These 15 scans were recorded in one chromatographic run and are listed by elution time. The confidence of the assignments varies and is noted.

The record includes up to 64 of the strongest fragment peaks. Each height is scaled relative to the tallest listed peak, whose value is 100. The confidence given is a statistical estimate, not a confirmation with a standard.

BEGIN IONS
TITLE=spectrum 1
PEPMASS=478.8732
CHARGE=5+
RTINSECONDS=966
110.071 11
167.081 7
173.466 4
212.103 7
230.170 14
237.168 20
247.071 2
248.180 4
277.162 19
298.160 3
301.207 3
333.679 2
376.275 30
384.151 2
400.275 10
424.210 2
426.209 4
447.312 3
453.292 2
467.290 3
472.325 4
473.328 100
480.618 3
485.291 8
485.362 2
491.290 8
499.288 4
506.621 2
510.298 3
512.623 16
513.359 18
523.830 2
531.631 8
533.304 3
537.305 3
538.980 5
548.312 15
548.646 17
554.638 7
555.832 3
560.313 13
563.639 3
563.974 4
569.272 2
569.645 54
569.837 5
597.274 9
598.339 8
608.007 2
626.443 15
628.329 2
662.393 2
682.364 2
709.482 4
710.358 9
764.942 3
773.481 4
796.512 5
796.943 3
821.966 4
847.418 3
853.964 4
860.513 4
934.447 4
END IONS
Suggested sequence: [TMT6plex]-AVILM[Oxidation]SHLGRPN[Deamidated]GNPNPK[TMT6plex] (90%)
Bonds covered: 14 of 17 | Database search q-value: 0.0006 | From protein: Phosphoglycerate kinase (CTHT_0037370, G0S7X8)
Peak labels: 376.275 y1 | 473.328 y2 | 237.168 y2^2 | 301.207 b1 | 400.275 b2 | 513.359 b3 | 626.443 b4 | 773.481 b5 | 860.513 b6 | 499.288 b7^2 | 555.832 b8^2 | 662.393 b10^2 | 512.623 b12^3 | 796.943 b13^2 | 531.631 b13^3 | 853.964 b14^2 | 569.645 b14^3 | 709.482 b5-CH4SO | 796.512 b6-CH4SO | 485.362 a3 | 598.339 prec^4 | 212.103 int. NP | 384.151 int. PN[Deamidated]GN | 426.209 int. GRPN[Deamidated] | 110.071 immonium H | 230.170 whole tag

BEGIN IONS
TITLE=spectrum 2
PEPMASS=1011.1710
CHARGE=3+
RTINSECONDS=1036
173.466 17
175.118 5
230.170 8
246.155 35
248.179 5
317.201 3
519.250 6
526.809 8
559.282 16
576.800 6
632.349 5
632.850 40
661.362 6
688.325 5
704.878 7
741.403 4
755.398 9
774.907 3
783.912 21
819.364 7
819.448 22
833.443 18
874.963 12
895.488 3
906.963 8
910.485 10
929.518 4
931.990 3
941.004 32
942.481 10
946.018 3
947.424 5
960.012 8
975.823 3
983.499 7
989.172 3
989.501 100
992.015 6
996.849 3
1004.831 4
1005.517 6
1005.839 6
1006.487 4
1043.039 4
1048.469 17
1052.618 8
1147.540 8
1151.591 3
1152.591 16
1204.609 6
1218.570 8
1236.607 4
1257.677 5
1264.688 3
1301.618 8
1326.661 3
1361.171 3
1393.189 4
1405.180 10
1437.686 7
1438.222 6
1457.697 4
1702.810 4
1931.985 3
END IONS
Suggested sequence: [TMT6plex]-STYK[TMT6plex]NPDGSTGVM[Oxidation]AVTQMEPTDAR selected as M+1 (99%)
Bonds covered: 17 of 23 | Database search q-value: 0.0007 | From protein: Aminopeptidase (CTHT_0067310, G0SGR7)
Peak labels: 175.118 y1 | 246.155 y2 | 559.282 y5 | 688.325 y6 | 819.364 y7 | 947.424 y8 | 1048.469 y9 | 1147.540 y10 | 1218.570 y11 | 317.201 b1 | 1052.618 b5 | 526.809 b5^2 | 1264.688 b7 | 632.850 b7^2 | 661.362 b8^2 | 704.878 b9^2 | 755.398 b10^2 | 783.912 b11^2 | 833.443 b12^2 | 906.963 b13^2 | 942.481 b14^2 | 992.015 b15^2 | 1236.607 b19^2 | 1301.618 y12-CH4SO | 1457.697 y14-CH4SO | 1702.810 y17-CH4SO | 774.907 b11-H2O^2 | 983.499 b15-NH3^2 | 1326.661 b21-H2O^2 | 989.501 prec-CH4SO^3 | 1004.831 prec-H2O^3 | 230.170 whole tag

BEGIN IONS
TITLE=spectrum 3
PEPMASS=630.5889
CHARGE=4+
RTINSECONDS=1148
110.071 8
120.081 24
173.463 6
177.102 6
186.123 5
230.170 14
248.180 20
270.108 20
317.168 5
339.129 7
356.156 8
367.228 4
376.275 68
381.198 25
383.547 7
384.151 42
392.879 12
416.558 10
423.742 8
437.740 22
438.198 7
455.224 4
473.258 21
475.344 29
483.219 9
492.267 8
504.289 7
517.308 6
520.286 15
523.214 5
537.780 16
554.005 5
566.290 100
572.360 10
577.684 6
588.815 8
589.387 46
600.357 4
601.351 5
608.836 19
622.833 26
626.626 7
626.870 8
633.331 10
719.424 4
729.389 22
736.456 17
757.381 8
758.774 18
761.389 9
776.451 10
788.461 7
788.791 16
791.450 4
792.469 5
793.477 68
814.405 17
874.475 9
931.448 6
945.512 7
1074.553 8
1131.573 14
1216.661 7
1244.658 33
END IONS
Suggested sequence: [TMT6plex]-HHEQLAEGLPGDNVGFNVK[TMT6plex] (99%)
Bonds covered: 16 of 18 | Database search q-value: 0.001 | From protein: Elongation factor 1-alpha (CTHT_0012210, G0S136)
Peak labels: 376.275 y1 | 475.344 y2 | 589.387 y3 | 736.456 y4 | 793.477 y5 | 367.228 b1 | 504.289 b2 | 633.331 b3 | 317.168 b3^2 | 761.389 b4 | 381.198 b4^2 | 874.475 b5 | 437.740 b5^2 | 945.512 b6 | 473.258 b6^2 | 1074.553 b7 | 537.780 b7^2 | 1131.573 b8 | 566.290 b8^2 | 1244.658 b9 | 622.833 b9^2 | 757.381 b12^2 | 814.405 b13^2 | 572.360 y3-NH3 | 719.424 y4-NH3 | 776.451 y5-NH3 | 1216.661 a9 | 270.108 int. PGD | 384.151 int. PGDN | 483.219 int. PGDNV | 110.071 immonium H | 120.081 immonium F | 230.170 whole tag

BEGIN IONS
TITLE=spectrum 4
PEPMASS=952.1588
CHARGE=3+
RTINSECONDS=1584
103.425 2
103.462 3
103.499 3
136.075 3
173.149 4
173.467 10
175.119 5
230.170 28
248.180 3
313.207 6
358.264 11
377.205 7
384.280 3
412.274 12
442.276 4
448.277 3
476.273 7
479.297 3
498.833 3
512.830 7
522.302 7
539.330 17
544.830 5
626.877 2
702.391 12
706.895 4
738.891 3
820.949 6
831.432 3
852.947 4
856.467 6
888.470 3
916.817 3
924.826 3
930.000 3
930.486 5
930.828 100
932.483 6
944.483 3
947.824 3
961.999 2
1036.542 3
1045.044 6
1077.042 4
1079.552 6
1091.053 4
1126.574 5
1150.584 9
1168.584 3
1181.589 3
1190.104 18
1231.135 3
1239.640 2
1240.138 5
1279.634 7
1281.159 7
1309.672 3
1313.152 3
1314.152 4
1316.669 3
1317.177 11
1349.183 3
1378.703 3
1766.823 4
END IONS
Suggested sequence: [TMT6plex]-M[Oxidation]VPTK[TMT6plex]PM[Carbamidomethyl]C[Carbamidomethyl]VEAFTEYPPLGR (40%) or none of these (60%)
Peak labels: 175.119 y1 | 442.276 y4 | 539.330 y5 | 702.391 y6 | 831.432 y7 | 932.483 y8 | 1079.552 y9 | 1150.584 y10 | 1279.634 y11 | 1378.703 y12 | 1091.053 y16^2 | 1190.104 y18^2 | 1239.640 y19^2 | 377.205 b1 | 476.273 b2 | 738.891 b8^2 | 852.947 b10^2 | 888.470 b11^2 | 961.999 b12^2 | 1077.042 b14^2 | 522.302 y5-NH3 | 1181.589 y18-NH3^2 | 1231.135 y19-NH3^2 | 412.274 b2-CH4SO | 448.277 a2 | 930.828 prec-CH4SO^3 | 136.075 immonium Y | 230.170 whole tag | 1240.138 y19^2 iso1

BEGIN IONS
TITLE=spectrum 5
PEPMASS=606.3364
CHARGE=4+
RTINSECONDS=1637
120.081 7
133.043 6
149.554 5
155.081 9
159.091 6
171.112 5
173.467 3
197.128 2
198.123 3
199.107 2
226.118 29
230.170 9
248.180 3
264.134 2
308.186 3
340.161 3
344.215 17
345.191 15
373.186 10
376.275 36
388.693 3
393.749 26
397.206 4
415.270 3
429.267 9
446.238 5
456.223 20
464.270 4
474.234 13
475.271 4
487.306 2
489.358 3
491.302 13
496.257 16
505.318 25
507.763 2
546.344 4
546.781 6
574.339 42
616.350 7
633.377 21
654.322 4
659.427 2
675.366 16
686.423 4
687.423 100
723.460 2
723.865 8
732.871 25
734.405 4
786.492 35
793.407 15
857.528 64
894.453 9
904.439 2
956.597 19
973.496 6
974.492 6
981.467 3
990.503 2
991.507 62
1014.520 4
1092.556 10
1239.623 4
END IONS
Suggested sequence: [TMT6plex]-GTSVLVAVPGAFTPTC[Carbamidomethyl]QEK[TMT6plex] selected as M+2 (99%)
Bonds covered: 14 of 18 | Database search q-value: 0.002 | From protein: Peroxiredoxin AHP1 (AHP1, G0S1P8)
Peak labels: 376.275 y1 | 505.318 y2 | 633.377 y3 | 793.407 y4 | 397.206 y4^2 | 894.453 y5 | 991.507 y6 | 496.257 y6^2 | 1092.556 y7 | 546.781 y7^2 | 1239.623 y8 | 732.871 y11^2 | 475.271 b3 | 574.339 b4 | 687.423 b5 | 786.492 b6 | 857.528 b7 | 956.597 b8 | 487.306 y2-H2O | 616.350 y3-NH3 | 308.186 y3-H2O^2 | 388.693 y4-NH3^2 | 973.496 y6-H2O | 723.865 y11-H2O^2 | 546.344 a4 | 659.427 a5 | 155.081 int. PG | 171.112 int. VA | 197.128 int. VP | 199.107 int. TP | 226.118 int. PGA | 373.186 int. PGAF | 474.234 int. PGAFT | 120.081 immonium F | 133.043 immonium C(cam) | 230.170 whole tag | 974.492 y6-H2O iso1

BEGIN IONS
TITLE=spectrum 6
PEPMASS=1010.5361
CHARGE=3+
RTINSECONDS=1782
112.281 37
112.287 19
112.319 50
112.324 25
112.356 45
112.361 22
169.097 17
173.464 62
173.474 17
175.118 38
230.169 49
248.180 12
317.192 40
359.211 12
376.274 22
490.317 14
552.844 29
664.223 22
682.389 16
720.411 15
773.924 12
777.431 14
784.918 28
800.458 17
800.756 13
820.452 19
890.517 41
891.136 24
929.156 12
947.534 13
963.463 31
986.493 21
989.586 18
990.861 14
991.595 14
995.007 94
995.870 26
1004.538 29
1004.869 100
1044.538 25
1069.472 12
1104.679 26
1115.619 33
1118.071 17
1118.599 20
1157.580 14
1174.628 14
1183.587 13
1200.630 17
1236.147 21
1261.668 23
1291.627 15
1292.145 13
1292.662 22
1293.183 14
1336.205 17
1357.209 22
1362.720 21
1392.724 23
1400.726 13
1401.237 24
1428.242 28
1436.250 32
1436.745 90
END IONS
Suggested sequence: no confident match

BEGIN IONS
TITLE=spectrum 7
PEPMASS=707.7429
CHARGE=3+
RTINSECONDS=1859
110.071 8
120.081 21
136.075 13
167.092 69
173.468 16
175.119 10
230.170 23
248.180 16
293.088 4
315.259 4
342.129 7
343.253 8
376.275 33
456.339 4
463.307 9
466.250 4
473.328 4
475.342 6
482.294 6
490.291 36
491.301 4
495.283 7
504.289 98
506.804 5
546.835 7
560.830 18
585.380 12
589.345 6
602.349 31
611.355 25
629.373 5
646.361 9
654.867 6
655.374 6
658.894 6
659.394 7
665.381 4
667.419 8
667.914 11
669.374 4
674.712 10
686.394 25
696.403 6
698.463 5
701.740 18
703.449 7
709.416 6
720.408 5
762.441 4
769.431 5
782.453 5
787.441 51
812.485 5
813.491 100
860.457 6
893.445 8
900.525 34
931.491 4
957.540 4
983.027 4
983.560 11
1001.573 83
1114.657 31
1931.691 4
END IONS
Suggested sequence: [TMT6plex]-IIELDH[Carbamidomethyl]LTITGAVNLGR (90%)
Bonds covered: 13 of 16 | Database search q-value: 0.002 | From protein: UTP--glucose-1-phosphate uridylyltransferase (CTHT_0053750, G0SBJ0)
Peak labels: 175.119 y1 | 629.373 y6 | 686.394 y7 | 787.441 y8 | 900.525 y9 | 1001.573 y10 | 1114.657 y11 | 654.867 y12^2 | 343.253 b1 | 456.339 b2 | 585.380 b3 | 698.463 b4 | 813.491 b5 | 504.289 b6^2 | 560.830 b7^2 | 611.355 b8^2 | 782.453 b12^2 | 769.431 y8-H2O | 983.560 y10-H2O | 646.361 y12-NH3^2 | 495.283 b6-H2O^2 | 602.349 b8-H2O^2 | 658.894 b9-H2O^2 | 709.416 b10-H2O^2 | 315.259 a1 | 701.740 prec-H2O^3 | 110.071 immonium H | 230.170 whole tag | 655.374 y12^2 iso1 | 659.394 b9-H2O^2 iso1

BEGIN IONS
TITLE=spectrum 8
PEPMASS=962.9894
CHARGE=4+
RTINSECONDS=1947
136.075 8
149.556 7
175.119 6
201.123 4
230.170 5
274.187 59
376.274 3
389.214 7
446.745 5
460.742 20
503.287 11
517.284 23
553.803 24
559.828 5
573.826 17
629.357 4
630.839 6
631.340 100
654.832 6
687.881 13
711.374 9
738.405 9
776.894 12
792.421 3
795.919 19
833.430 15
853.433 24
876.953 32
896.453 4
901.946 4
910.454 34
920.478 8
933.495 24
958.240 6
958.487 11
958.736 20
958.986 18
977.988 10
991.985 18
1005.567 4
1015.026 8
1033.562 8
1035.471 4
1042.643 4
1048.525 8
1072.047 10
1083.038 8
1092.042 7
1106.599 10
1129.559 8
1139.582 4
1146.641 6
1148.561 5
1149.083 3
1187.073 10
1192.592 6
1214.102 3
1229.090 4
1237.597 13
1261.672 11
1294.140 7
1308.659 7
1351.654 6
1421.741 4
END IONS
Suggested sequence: [TMT6plex]-RNEYQLIDITDDNYLSLMLSDGSTK[TMT6plex]DDVR selected as M+1 (99%)
Bonds covered: 21 of 28 | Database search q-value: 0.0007 | From protein: Eukaryotic translation initiation factor 5A (CTHT_0029800, G0S8G5)
Peak labels: 175.119 y1 | 274.187 y2 | 389.214 y3 | 1106.599 y8 | 553.803 y8^2 | 1308.659 y10 | 654.832 y10^2 | 1421.741 y11 | 711.374 y11^2 | 776.894 y12^2 | 833.430 y13^2 | 876.953 y14^2 | 933.495 y15^2 | 1015.026 y16^2 | 1072.047 y17^2 | 1129.559 y18^2 | 1187.073 y19^2 | 1237.597 y20^2 | 1294.140 y21^2 | 1351.654 y22^2 | 629.357 b3 | 792.421 b4 | 920.478 b5 | 460.742 b5^2 | 1033.562 b6 | 517.284 b6^2 | 1146.641 b7 | 573.826 b7^2 | 1261.672 b8 | 631.340 b8^2 | 687.881 b9^2 | 738.405 b10^2 | 795.919 b11^2 | 853.433 b12^2 | 910.454 b13^2 | 991.985 b14^2 | 1048.525 b15^2 | 1092.042 b16^2 | 1214.102 b18^2 | 1229.090 y20-NH3^2 | 901.946 b13-NH3^2 | 1083.038 b16-H2O^2 | 1139.582 b17-H2O^2 | 1005.567 a6 | 958.240 prec-H2O^4 | 958.487 prec-NH3^4 | 201.123 int. LS | 136.075 immonium Y | 230.170 whole tag | 958.736 prec-NH3^4 iso1 | 958.986 prec-NH3^4 iso2

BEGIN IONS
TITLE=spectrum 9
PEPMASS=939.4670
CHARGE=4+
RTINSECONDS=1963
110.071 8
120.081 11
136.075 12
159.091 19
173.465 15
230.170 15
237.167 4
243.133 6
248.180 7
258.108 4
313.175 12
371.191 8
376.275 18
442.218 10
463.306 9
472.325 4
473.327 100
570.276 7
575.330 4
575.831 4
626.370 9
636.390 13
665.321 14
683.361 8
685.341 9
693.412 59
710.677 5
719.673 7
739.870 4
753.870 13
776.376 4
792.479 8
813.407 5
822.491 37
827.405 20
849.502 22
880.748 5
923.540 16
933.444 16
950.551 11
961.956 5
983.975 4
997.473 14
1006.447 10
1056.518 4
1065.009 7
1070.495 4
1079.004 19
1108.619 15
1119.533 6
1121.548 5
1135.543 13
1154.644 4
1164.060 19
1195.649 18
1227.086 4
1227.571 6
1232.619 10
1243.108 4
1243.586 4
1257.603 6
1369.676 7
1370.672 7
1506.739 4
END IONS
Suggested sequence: [TMT6plex]-FC[Carbamidomethyl]QPEDLLHHFPN[Deamidated]GAYIGWSGFTGVGYPK[TMT6plex] selected as M+1 (90%)
Bonds covered: 21 of 28 | From protein: Acetyl-CoA hydrolase (CTHT_0015140, G0S1X1)
Peak labels: 376.275 y1 | 473.327 y2 | 237.167 y2^2 | 636.390 y3 | 693.412 y4 | 792.479 y5 | 849.502 y6 | 950.551 y7 | 1154.644 y9 | 665.321 b3 | 1006.447 b6 | 1119.533 b7 | 1232.619 b8 | 1369.676 b9 | 685.341 b9^2 | 1506.739 b10 | 753.870 b10^2 | 827.405 b11^2 | 933.444 b13^2 | 961.956 b14^2 | 997.473 b15^2 | 1079.004 b16^2 | 719.673 b16^3 | 1135.543 b17^2 | 1164.060 b18^2 | 776.376 b18^3 | 1070.495 b16-NH3^2 | 110.071 immonium H | 120.081 immonium F | 136.075 immonium Y | 159.091 immonium W | 230.170 whole tag | 1370.672 b9 iso1

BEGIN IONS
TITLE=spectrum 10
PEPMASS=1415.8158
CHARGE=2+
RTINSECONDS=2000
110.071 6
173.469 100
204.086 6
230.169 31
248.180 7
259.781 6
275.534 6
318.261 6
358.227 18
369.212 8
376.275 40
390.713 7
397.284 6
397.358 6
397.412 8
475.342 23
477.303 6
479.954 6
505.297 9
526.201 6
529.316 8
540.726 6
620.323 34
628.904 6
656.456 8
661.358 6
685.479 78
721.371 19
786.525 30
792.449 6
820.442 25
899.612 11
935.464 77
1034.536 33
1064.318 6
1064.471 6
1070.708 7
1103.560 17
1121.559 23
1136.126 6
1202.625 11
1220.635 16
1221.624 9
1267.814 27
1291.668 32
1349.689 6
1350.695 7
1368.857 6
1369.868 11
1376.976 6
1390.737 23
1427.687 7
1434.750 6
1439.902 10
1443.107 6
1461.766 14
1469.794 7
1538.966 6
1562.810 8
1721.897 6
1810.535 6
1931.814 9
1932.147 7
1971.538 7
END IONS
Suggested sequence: [TMT6plex]-QFDTVDVSVAVATPTGLITPIVK[TMT6plex] selected as M+1 (99%)
Bonds covered: 18 of 22 | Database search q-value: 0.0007 | From protein: Dihydrolipoyllysine-residue acetyltransferase component of pyruvate dehydrogenase complex, mitochondrial (CTHT_0032020, G0S4X6)
Peak labels: 376.275 y1 | 475.342 y2 | 685.479 y4 | 786.525 y5 | 899.612 y6 | 1267.814 y10 | 1368.857 y11 | 1439.902 y12 | 1538.966 y13 | 358.227 b1 | 505.297 b2 | 620.323 b3 | 721.371 b4 | 820.442 b5 | 935.464 b6 | 1034.536 b7 | 1121.559 b8 | 1220.635 b9 | 1291.668 b10 | 1390.737 b11 | 1461.766 b12 | 1562.810 b13 | 1103.560 b8-H2O | 1202.625 b9-H2O | 477.303 a2 | 369.212 int. VATP | 230.169 whole tag | 1369.868 y11 iso1

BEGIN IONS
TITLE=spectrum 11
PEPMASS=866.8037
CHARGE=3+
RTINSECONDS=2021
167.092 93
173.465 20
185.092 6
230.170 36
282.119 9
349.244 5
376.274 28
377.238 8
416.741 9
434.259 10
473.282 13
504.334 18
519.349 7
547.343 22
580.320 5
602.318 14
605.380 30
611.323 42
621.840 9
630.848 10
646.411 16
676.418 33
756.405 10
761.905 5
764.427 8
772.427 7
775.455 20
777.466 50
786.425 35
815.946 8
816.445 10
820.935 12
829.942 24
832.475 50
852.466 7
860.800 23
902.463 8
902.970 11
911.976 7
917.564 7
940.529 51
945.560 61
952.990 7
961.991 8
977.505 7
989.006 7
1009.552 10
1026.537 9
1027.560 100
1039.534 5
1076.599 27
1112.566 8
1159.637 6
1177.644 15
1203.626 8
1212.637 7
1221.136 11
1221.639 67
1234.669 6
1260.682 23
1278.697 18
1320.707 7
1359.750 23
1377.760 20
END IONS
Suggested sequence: [TMT6plex]-FGIVEGLMTTVH[Carbamidomethyl]SYTATQK[TMT6plex] (90%)
Bonds covered: 18 of 18 | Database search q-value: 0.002 | From protein: Glyceraldehyde-3-phosphate dehydrogenase (CTHT_0004880, G0RXZ8)
Peak labels: 376.274 y1 | 504.334 y2 | 605.380 y3 | 676.418 y4 | 777.466 y5 | 940.529 y6 | 1027.560 y7 | 1221.639 y8 | 611.323 y8^2 | 1320.707 y9 | 761.905 y11^2 | 1026.537 y16^2 | 377.238 b1 | 434.259 b2 | 547.343 b3 | 646.411 b4 | 775.455 b5 | 832.475 b6 | 945.560 b7 | 1076.599 b8 | 1177.644 b9 | 1278.697 b10 | 1377.760 b11 | 786.425 b12^2 | 829.942 b13^2 | 961.991 b15^2 | 1009.552 y7-H2O | 1203.626 y8-H2O | 602.318 y8-H2O^2 | 1159.637 b9-H2O | 1260.682 b10-H2O | 1359.750 b11-H2O | 820.935 b13-H2O^2 | 902.463 b14-H2O^2 | 952.990 b15-H2O^2 | 349.244 a1 | 519.349 a3 | 917.564 a7 | 860.800 prec-H2O^3 | 282.119 int. H[Carbamidomethyl]S | 230.170 whole tag | 902.970 b14-H2O^2 iso1

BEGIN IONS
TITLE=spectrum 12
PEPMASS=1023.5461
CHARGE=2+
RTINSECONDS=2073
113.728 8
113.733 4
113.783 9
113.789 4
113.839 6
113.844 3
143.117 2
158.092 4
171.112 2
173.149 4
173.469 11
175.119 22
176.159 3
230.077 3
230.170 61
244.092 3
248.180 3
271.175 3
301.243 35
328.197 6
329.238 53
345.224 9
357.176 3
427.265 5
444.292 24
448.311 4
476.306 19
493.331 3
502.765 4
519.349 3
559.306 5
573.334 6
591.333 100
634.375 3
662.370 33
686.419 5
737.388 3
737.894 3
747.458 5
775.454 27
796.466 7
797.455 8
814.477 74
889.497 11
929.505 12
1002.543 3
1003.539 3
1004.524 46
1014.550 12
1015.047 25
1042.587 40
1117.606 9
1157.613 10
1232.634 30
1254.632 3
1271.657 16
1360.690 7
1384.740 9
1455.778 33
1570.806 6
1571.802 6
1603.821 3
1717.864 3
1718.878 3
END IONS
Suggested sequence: [TMT6plex]-VFDALNDIDQLEVGIR (90%)
Bonds covered: 14 of 15 | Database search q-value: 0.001 | From protein: Pyruvate carboxylase (CTHT_0073000, G0SHQ5)
Peak labels: 175.119 y1 | 345.224 y3 | 444.292 y4 | 573.334 y5 | 686.419 y6 | 814.477 y7 | 929.505 y8 | 1042.587 y9 | 1157.613 y10 | 1271.657 y11 | 1384.740 y12 | 1455.778 y13 | 1570.806 y14 | 1717.864 y15 | 329.238 b1 | 476.306 b2 | 591.333 b3 | 662.370 b4 | 775.454 b5 | 889.497 b6 | 1004.524 b7 | 1117.606 b8 | 1232.634 b9 | 1360.690 b10 | 158.092 y1-NH3 | 271.175 y2-NH3 | 328.197 y3-NH3 | 427.265 y4-NH3 | 796.466 y7-H2O | 797.455 y7-NH3 | 1254.632 y11-NH3 | 301.243 a1 | 448.311 a2 | 634.375 a4 | 747.458 a5 | 1014.550 prec-H2O^2 | 1015.047 prec-NH3^2 | 143.117 int. GI-CO | 171.112 int. GI | 230.077 int. ND | 244.092 int. DQ | 357.176 int. IDQ | 230.170 whole tag | 1571.802 y14 iso1 | 1718.878 y15 iso1

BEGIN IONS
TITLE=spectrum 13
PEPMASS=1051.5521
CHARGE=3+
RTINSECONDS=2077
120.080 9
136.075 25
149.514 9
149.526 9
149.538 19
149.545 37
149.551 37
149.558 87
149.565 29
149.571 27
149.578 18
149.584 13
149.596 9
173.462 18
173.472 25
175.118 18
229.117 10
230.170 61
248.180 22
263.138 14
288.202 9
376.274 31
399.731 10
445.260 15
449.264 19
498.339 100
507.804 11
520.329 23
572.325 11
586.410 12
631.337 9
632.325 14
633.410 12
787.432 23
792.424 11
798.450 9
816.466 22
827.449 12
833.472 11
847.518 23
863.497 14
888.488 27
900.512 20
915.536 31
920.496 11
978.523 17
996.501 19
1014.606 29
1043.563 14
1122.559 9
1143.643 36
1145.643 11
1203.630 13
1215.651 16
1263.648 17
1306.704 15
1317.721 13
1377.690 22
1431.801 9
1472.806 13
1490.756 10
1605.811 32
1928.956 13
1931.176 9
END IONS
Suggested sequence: unknown

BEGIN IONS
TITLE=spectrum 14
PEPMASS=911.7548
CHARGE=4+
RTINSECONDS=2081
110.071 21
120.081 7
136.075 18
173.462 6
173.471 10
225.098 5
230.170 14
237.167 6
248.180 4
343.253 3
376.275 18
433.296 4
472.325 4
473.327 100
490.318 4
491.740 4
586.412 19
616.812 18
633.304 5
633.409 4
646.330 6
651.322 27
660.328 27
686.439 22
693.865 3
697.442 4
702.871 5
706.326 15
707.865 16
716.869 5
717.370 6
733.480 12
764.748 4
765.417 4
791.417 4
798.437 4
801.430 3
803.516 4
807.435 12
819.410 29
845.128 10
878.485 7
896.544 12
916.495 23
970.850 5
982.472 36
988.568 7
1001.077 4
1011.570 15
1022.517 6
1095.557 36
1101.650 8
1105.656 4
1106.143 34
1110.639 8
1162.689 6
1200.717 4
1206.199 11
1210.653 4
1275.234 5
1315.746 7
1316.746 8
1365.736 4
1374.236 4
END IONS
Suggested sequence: [TMT6plex]-SMEEIYLHSLPIK[TMT6plex]EYQIVDYFLPK[TMT6plex] selected as M+1 (99%)
Bonds covered: 17 of 23 | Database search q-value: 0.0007 | From protein: Small ribosomal subunit protein uS5 (CTHT_0047910, G0SAV4)
Peak labels: 376.275 y1 | 473.327 y2 | 237.167 y2^2 | 586.412 y3 | 733.480 y4 | 896.544 y5 | 1011.570 y6 | 1110.639 y7 | 1001.077 y12^2 | 1106.143 y14^2 | 1162.689 y15^2 | 1206.199 y16^2 | 706.326 b4 | 819.410 b5 | 982.472 b6 | 1095.557 b7 | 616.812 b8^2 | 660.328 b9^2 | 716.869 b10^2 | 764.748 b15^3 | 1210.653 b16^2 | 807.435 b16^3 | 845.128 b17^3 | 1374.236 b19^2 | 916.495 b19^3 | 970.850 b20^3 | 651.322 b9-H2O^2 | 707.865 b10-H2O^2 | 1365.736 b19-NH3^2 | 791.417 a5 | 225.098 int. HS | 697.442 int. PIK[TMT6plex]E | 988.568 int. PIK[TMT6plex]EYQ | 110.071 immonium H | 120.081 immonium F | 136.075 immonium Y | 230.170 whole tag | 717.370 b10^2 iso1

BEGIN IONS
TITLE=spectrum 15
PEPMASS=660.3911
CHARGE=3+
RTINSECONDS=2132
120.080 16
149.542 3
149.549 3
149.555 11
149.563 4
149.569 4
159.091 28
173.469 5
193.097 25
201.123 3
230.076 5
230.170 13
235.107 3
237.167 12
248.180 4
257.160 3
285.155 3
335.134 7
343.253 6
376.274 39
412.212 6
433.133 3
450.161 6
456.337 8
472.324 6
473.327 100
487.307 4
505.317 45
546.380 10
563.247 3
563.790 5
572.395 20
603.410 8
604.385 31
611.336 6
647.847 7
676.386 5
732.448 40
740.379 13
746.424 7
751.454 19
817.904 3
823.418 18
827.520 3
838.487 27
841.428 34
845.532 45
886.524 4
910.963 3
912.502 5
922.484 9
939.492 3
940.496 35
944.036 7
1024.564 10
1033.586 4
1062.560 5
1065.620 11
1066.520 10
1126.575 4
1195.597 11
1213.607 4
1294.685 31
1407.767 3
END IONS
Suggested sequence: unassigned

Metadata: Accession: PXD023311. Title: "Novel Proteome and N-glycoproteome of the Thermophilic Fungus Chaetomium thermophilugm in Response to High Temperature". Sample from Thermochaetoides thermophila. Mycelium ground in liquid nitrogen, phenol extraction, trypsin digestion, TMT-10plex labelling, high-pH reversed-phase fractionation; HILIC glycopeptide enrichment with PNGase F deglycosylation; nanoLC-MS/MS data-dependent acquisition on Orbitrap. For digestion, trypsin was used. Mass spectrometer Q Exactive Plus, fragmentation HCD.